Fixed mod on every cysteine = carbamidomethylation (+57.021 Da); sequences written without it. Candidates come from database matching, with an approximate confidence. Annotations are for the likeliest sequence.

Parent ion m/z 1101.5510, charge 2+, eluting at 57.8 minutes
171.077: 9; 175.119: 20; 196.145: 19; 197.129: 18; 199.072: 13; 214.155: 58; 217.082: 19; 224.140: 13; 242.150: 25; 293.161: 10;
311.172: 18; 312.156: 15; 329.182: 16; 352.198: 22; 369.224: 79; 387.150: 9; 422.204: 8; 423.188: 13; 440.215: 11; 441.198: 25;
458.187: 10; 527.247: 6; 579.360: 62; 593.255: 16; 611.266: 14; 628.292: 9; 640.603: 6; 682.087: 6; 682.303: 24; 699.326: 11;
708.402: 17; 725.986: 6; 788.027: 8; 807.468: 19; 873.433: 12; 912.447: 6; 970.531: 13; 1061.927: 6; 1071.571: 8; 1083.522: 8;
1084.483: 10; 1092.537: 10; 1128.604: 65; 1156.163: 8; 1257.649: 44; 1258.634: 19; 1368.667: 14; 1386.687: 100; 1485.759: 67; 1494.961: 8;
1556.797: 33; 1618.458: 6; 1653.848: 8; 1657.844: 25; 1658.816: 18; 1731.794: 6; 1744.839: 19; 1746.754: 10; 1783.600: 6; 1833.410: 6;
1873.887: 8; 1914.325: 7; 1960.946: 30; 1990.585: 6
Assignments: [(175.119, "y1 +R"), (369.224, "y3 +PP"), (579.360, "y5 +PL"), (708.402, "y6 +E"), (807.468, "y7 +V"), (970.531, "y8 +Y"), (1071.571, "y9 +T"), (1128.604, "y10 +G"), (1257.649, "y11 +E"), (1386.687, "y12 +E"), (1485.759, "y13 +V"), (1556.797, "y14 +A"), (1657.844, "y15 +T"), (1960.946, "y18 +SES"), (242.150, "b2 +QI"), (329.182, "b3 +S"), (352.198, "y3-NH3"), (1368.667, "y12-H2O"), (224.140, "b2-H2O"), (311.172, "b3-H2O"), (312.156, "b3-NH3"), (440.215, "b4-H2O"), (441.198, "b4-NH3"), (527.247, "b5-H2O"), (628.292, "b6-H2O"), (699.326, "b7-H2O"), (214.155, "a2"), (1092.537, "p-H2O²⁺"), (199.072, "int SE-H2O"), (217.082, "int SE")]
Best candidate: QISESTAVEEGTYVEPLPPR
Conf.: 99%
Also possible: none
Mods: none
Formula: C96H152N24O35
Calculated mass: 2201.0852 Da
Error: +1.0 ppm
Explained intensity: 71%
Backbone bonds with an ion: 15 of 19
Protein's organism: Homo sapiens
Observed mass: 2201.087 Da
Order not shown by the fragments: Q1-I2, E4-S5, P16-L17

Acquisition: The sample was obtained from Homo sapiens. Sample details: clinical group: histologically normal; time: adult; material: testis; extract: basic reversed-phase peptide fractionation; method: basic reversed-phase fractionation, LTQ Orbitrap Elite; fraction: 23. The digesting enzyme was trypsin. MS/MS fragmentation: HCD.